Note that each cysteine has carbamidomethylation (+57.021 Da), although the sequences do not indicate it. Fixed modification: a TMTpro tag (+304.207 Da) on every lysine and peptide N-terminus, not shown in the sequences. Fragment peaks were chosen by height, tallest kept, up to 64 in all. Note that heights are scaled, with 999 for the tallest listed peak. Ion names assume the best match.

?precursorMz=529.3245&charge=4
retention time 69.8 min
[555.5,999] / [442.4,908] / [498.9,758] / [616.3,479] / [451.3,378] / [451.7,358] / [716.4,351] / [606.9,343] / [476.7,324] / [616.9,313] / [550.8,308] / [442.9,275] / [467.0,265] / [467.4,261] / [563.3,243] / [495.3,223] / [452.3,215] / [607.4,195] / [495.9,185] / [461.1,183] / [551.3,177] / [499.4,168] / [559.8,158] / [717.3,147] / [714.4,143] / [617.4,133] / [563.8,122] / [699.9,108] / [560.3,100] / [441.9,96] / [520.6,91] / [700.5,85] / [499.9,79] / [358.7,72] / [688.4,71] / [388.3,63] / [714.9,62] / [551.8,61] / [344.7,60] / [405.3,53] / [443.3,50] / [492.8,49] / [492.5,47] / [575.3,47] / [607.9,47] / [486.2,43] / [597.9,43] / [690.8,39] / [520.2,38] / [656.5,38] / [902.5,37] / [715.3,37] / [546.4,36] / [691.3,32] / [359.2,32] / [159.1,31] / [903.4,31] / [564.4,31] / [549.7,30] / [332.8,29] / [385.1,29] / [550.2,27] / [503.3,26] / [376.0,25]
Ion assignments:
y(1) +K: 451.3
y(2)^2 +K: 442.4
y(3)^2 +I: 498.9
y(4)^2 +E: 563.3
y(5)^2 +S: 606.9
y(6)^2 +W: 699.9
y(6)^3: 467.0
b(3) +ASP: 560.3
b(5) +GV: 716.4
b(5)^2: 358.7
b(6) +W: 902.5
b(6)^2: 451.7
b(7)^2 +S: 495.3
b(8)^2 +E: 559.8
b(9)^2 +I: 616.3
b(8)-H2O^2: 550.8
imm(W): 159.1
b(5) 13C: 717.3
Shortlist:
- ASPGVWSEIKK: 0.99
Modifications: only the fixed ones
Precursor error: -1.3 ppm
Explained intensity: 50%
Bond coverage: 7 of 10
Species: Streptomyces formicae
Neutral mass: 2113.269 Da
Order not shown by the fragments: A1-P3, G4-V5

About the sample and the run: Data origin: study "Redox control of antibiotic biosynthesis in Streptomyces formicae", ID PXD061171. The sample originates from Streptomyces formicae. Experimental condition: material: whole-cell biomass; medium: SFM agar; time: 5 days growth. Protease: trypsin. Spectra were acquired by CID fragmentation; the instrument was Orbitrap Eclipse. Fragment tolerance: 0.5 m/z.